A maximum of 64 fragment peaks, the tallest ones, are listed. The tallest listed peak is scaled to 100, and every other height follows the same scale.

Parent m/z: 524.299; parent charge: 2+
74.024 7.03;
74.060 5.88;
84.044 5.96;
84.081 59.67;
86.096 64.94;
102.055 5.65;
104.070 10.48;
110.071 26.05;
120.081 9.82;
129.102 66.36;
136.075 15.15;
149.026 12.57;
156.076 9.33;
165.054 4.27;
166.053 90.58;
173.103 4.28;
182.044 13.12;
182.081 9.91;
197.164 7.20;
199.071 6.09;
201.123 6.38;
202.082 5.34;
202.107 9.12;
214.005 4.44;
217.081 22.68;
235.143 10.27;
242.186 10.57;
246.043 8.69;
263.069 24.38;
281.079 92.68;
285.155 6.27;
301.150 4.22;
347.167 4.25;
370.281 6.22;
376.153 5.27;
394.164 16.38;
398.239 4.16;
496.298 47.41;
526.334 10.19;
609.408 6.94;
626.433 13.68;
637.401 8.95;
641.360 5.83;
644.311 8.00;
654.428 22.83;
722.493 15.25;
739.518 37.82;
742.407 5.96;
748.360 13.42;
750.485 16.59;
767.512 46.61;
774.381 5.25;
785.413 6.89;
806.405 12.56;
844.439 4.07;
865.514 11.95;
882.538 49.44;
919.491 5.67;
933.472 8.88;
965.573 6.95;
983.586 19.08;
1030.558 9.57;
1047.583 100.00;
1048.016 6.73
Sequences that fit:
1. KIKGNILDM(+15.99), 99%
PTMs: oxidation on M9; Theoretical neutral mass: 1046.5794 Da; Bond coverage: 6 of 8; Source protein: Fanconi anemia group I protein (FANCI, Q9NVI1); Position in protein: 1288-1296; Taxon: Homo sapiens
Matched peaks: 84.081 immonium K-NH3, 86.096 immonium L/I, 102.055 y1-CH4SO, 166.053 y1, 217.081 y2-CH4SO, 242.186 b2, 263.069 y2-H2O, 281.079 y2, 285.155 int GNI, 370.281 b3, 376.153 y3-H2O, 394.164 y3, 398.239 int GNIL, 626.433 a6, 637.401 b6-NH3, 654.428 b6, 739.518 a7, 742.407 y7-CH4SO, 750.485 b7-NH3, 767.512 b7, 806.405 y7, 865.514 b8-NH3, 882.538 b8, 919.491 y8, 1047.583 prec

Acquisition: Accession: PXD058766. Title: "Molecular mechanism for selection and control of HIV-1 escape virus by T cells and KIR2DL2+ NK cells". The study covers Homo sapiens and Human immunodeficiency virus 1. Experimental condition: strain: CD4.221-C*12:02; material: B lymphoblastoid cells; treatment: HIV-1 NL4-3 infection; genotype: virus wild type; time: 3 days post infection; extract: HLA class I peptides (W6/32 immunoprecipitation); fraction: odd fraction pool. Digestion: none; peptides measured without protease treatment. Mass spectrometer: Q Exactive HF.